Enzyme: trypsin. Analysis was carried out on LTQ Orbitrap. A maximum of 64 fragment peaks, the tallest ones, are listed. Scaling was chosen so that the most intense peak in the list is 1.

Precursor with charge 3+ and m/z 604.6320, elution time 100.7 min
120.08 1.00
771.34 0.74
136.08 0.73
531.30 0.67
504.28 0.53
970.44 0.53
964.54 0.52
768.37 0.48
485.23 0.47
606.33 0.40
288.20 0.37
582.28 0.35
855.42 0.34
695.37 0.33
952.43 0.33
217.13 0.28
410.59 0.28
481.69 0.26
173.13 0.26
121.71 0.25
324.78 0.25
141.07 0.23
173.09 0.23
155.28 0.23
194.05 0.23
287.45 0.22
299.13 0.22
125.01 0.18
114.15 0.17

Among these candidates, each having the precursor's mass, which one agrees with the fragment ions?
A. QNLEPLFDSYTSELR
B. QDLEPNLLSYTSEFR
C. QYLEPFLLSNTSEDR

A. The number of matched b and y ions is 7 for A, 0 for B and 0 for C.

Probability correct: 99%
Interpreted peaks: immonium F at 120.08, immonium Y at 136.08, y2 at 288.20, b4 at 485.23, y4 at 504.28, b5 at 582.28, b6 at 695.37, y6 at 768.37, y7 at 855.42, y8-18 at 952.43, y8 at 970.44